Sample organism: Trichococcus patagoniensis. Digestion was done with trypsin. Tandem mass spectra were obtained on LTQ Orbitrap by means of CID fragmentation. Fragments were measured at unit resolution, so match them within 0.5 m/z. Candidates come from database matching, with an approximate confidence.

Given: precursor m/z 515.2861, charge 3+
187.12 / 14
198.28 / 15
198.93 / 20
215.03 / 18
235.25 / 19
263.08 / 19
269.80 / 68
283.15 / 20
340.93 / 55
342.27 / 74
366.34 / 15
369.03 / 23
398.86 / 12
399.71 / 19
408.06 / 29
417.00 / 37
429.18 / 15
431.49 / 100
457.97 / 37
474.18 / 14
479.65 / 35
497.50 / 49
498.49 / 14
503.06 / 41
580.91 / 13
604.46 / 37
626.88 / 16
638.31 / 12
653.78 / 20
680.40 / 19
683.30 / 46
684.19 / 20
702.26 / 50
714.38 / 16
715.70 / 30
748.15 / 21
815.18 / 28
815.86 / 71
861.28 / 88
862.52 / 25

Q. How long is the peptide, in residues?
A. 14 residues long.

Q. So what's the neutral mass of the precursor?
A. Using (m/z − 1.00728) × 3, the mass is 1542.836 Da.

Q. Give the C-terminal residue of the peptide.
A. Lysine, symbol K.

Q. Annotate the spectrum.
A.
| m/z | ion |
|---|---|
| 683.30 | y7+ |
| 342.27 | y7++ |
| 680.40 | y12++ |
| 715.70 | y13++ +A |
| 340.93 | b3+ +IAR |
| 861.28 | b7+ |
| 431.49 | b7++ |
| 479.65 | b8++ +P |
| 714.38 | b6-H2O+ |
| 684.19 | y7+ isotope |

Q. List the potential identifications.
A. IAREFDEPAVVAVK (95%)

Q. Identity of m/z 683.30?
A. The ion at m/z 683.30 is y7+, corresponding to the last 7 residues (PAVVAVK), charge 1+.